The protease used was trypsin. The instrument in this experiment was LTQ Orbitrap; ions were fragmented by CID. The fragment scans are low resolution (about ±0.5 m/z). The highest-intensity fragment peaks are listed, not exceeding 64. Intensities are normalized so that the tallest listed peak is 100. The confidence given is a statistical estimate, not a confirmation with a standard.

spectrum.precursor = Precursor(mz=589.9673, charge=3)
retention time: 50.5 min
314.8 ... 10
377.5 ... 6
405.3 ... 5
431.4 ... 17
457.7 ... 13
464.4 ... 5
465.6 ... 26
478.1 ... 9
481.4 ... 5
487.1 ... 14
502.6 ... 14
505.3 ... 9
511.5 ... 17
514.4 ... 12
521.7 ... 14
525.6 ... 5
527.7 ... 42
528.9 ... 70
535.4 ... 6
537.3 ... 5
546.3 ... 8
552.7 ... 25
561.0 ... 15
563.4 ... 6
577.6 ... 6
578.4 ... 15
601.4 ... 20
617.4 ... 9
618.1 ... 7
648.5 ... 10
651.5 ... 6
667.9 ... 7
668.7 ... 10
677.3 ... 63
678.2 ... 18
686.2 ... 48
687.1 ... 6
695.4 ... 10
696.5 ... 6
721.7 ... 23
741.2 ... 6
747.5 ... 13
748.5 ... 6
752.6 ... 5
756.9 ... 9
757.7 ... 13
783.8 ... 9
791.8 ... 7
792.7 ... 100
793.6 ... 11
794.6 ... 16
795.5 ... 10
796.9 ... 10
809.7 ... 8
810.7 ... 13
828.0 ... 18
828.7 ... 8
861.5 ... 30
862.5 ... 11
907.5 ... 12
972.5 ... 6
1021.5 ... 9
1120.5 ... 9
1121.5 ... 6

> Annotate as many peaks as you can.
y4 (514.4) | y5 +S (601.4) | y7 +PY (861.5) | y7 2+ (431.4) | y8 +C(cam) (1021.5) | y8 2+ (511.5) | y9 +V (1120.5) | y9 2+ (561.0) | y10 2+ +I (617.4) | y11 2+ +H (686.2) | y11 3+ (457.7) | y12 2+ +A (721.7) | y12 3+ (481.4) | y13 2+ +A (756.9) | y13 3+ (505.3) | y14 2+ +A (792.7) | y14 3+ (528.9) | y15 2+ +A (828.0) | b6 (535.4) | b7 +I (648.5) | b8 +V (747.5) | b9 +C(cam) (907.5) | b8 isotope (748.5) | y7 isotope (862.5) | y9 isotope (1121.5)

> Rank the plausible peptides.
LAAAAHIVC(cam)PYSHAMR
Estimated probability: 99%

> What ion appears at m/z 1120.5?
At m/z 1120.5 the ion is y9, which denotes the last 9 residues (VCPYSHAMR), charge 1+.

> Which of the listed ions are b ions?
b6, b7, b8 and b9.